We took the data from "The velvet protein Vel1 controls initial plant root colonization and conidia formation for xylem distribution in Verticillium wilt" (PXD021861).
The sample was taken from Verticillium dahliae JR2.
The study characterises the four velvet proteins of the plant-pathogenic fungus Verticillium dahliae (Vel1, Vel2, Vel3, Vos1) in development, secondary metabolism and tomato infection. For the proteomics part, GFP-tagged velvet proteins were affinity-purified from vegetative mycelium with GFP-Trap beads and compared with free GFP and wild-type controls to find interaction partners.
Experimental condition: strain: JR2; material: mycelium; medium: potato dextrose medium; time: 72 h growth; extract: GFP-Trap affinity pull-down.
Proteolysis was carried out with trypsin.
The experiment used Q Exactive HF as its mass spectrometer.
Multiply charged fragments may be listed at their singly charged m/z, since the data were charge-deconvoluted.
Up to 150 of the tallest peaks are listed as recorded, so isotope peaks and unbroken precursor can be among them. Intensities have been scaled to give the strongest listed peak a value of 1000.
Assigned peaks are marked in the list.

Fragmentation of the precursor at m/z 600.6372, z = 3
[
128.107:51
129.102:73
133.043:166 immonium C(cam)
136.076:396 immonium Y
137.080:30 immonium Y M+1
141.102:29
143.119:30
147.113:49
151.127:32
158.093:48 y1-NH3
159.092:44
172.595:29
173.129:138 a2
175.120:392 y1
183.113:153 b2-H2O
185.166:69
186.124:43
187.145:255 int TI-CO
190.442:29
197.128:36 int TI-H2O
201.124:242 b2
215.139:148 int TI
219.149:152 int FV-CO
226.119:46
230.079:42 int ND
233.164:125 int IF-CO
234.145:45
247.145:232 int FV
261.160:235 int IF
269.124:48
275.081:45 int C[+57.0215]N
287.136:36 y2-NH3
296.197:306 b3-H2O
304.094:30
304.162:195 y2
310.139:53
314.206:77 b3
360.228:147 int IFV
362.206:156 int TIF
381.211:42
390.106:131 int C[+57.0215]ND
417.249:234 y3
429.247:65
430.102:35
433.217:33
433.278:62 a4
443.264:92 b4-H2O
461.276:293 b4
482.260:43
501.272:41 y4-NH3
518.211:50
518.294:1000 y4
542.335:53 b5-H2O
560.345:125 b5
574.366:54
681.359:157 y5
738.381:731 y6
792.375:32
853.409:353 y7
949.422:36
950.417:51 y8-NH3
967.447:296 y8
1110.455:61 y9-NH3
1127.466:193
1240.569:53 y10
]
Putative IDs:
1. VTIFVIC[+57.0215]NDGYTIER [high, 99%]
PTMs: carbamidomethylation on C7
Formula: C80H126N20O25S
Protein: Pyruvate decarboxylase (BJF96_g10023, A0A2J8D0J1)
Order not fixed by the main ion series: V1-T2, I6-C7